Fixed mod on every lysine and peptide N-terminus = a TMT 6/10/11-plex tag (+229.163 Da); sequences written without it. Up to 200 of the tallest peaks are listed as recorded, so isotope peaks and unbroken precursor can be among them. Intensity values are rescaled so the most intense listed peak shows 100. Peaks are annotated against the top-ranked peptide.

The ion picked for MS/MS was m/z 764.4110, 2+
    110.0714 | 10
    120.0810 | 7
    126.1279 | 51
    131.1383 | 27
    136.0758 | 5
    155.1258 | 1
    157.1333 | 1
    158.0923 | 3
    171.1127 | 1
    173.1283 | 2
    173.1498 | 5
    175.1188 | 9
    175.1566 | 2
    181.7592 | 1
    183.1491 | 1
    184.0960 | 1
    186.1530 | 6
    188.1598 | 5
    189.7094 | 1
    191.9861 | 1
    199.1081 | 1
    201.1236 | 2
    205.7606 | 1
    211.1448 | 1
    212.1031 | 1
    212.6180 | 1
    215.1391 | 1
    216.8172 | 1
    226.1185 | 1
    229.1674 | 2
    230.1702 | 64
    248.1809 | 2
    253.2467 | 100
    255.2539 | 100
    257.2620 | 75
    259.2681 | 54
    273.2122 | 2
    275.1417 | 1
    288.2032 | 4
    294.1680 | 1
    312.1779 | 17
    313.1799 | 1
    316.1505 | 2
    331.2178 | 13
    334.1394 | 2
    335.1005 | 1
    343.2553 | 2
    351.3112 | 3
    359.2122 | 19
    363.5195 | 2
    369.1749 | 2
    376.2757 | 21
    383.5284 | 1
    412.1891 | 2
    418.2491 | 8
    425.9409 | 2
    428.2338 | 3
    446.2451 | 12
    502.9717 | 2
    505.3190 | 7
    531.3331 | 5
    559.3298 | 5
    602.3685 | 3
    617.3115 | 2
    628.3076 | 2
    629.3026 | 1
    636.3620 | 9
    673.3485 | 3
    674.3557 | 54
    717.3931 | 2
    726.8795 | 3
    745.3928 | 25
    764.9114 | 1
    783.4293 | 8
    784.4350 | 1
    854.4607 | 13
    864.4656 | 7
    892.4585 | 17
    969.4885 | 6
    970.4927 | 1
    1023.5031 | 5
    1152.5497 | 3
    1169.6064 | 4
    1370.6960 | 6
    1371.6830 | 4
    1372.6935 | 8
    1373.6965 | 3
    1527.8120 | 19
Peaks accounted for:
120.08 imm(F)
126.13 reporter
131.14 reporter
230.17 cleaved tag
316.15 internal SLD
331.22 a1
334.14 internal DAF
359.21 b1
376.28 y1
418.25 a2
428.23 b2-H2O
446.25 b2
505.32 y2
531.33 a3
559.33 b3
636.36 y3
674.36 b4
717.39 a5
745.39 b5
783.43 y4
784.44 y4 M+1
854.46 y5
864.47 a6
892.46 b6
969.49 y6
970.49 y6 M+1
1023.50 b7
1152.55 b8
1169.61 y8
1527.81 precursor
Possible identities: {"ESLDAFMEK": "99%"}
Modifications: only the fixed ones | Mass error: +1.2 ppm | Matched intensity: 47% | From protein: argininosuccinate synthase (KIW84_054050, A0A9D4WWL8) | Residues: 403-411 | Protein's organism: Pisum sativum | Neutral mass: 1526.807 Da | Order taken from the database: none

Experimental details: Sample from Lathyrus oleraceus subsp. oleraceus. Experimental condition: material: seed protein isolate. The digestion used trypsin. The instrument was Q Exactive.